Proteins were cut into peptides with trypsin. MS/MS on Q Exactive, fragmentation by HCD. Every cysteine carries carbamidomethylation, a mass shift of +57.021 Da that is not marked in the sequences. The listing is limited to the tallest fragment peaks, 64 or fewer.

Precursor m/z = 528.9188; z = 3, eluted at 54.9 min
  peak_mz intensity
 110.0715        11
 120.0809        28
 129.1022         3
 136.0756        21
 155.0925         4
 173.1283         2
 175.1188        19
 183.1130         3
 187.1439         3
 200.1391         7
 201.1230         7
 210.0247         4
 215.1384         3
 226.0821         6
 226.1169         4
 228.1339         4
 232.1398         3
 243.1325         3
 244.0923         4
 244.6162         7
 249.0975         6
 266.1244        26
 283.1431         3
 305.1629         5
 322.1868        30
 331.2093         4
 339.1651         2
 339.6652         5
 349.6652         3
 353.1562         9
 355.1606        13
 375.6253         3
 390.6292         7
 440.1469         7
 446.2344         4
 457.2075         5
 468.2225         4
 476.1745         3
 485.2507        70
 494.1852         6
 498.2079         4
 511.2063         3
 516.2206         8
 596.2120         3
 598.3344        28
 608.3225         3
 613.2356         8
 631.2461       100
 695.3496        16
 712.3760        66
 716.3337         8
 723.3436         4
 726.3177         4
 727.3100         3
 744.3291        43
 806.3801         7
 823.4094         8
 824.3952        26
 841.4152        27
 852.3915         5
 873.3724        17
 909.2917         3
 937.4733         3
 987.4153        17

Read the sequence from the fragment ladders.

The neutral mass of the precursor (m/z 528.9188, 3+) is 1583.735 Da.

Series: y; read from: C-terminus; start: water plus a proton (19.018):
y1 175.1188: +156.1010 = R
y2 322.1868: +147.0680 = F
y3 485.2507: +163.0639 = Y
y4 598.3344: +113.0837 = L/I
y5 712.3760: +114.0416 = N
y6 841.4152: +129.0392 = E
From the last y ion to the intact peptide (MH+): 743.33 = an unresolved gap

b series, read from the N-terminus, beginning at a proton (1.007):
b2 266.1244: +265.1171 = a gap (could be H + Q, in either order)
b3 353.1562: +87.0318 = S
b4 516.2206: +163.0644 = Y
b5 631.2461: +115.0255 = D
b6 744.3291: +113.0830 = L/I
b7 873.3724: +129.0433 = E
b8 987.4153: +114.0429 = N

Together the steps give {265.1171}SYDLENLYFR, with each open stretch written as its mass. Mass does not tell L from I, so L stands for either.

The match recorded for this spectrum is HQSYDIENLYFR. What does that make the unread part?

HQ weighs 265.117, for the gap of 265.1171.
Calculated mass 1583.737 Da; observed 1583.735 Da.

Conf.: 99%
Annotation:
110.0715  imm. H
120.0809  imm. F
136.0756  imm. Y
175.1188  y1
200.1391  NL-CO internal
215.1384  IE-CO internal
226.0821  EN-H2O internal
228.1339  NL internal
243.1325  IE internal
244.0923  EN internal
249.0975  b2-NH3
266.1244  b2
305.1629  y2-NH3
322.1868  y2
353.1562  b3
468.2225  y3-NH3
485.2507  y3
494.1852  QSYD internal
498.2079  b4-H2O
516.2206  b4
598.3344  y4
613.2356  b5-H2O
631.2461  b5
695.3496  y5-NH3
712.3760  y5
716.3337  a6
726.3177  b6-H2O
727.3100  b6-NH3
744.3291  b6
823.4094  y6-H2O
824.3952  y6-NH3
841.4152  y6
873.3724  b7
937.4733  y7-NH3
987.4153  b8